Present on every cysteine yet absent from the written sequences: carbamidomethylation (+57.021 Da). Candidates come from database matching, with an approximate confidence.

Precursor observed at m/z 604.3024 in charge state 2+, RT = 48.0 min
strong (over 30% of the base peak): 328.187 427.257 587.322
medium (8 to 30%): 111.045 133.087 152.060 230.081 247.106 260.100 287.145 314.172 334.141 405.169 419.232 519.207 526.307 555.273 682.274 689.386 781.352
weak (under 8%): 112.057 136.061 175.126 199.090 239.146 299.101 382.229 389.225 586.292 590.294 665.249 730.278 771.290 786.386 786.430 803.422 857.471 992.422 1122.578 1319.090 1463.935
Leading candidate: VLDVVYNASNN
Probability: 99%
Runners-up: none
PTMs: none
Calculated monoisotopic mass: 1206.5881 Da
Share of listed intensity explained: 37%
Cleavages seen: 7 of 10
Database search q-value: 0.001
Source protein: Small ribosomal subunit protein eS8z (RPS8A, Q93VG5)
Precursor neutral mass: 1206.590 Da
Termini: one end was not made by the enzyme
Fragment assignments:
- 230.081: y2-NH3+
- 247.106: y2+
- 314.172: int. DVV
- 328.187: b3+
- 334.141: y3+
- 405.169: y4+
- 427.257: b4+
- 519.207: y5+
- 665.249: y6-NH3+
- 682.274: y6+
- 689.386: b6+
- 781.352: y7+
- 803.422: b7+

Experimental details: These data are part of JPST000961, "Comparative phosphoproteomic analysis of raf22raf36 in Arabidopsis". In terms of species, the sample is from Arabidopsis thaliana. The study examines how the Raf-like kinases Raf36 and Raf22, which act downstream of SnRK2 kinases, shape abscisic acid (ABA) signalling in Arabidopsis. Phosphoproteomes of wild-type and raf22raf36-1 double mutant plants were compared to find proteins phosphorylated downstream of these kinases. The sample was digested using trypsin. Acquisition was done on TripleTOF 5600.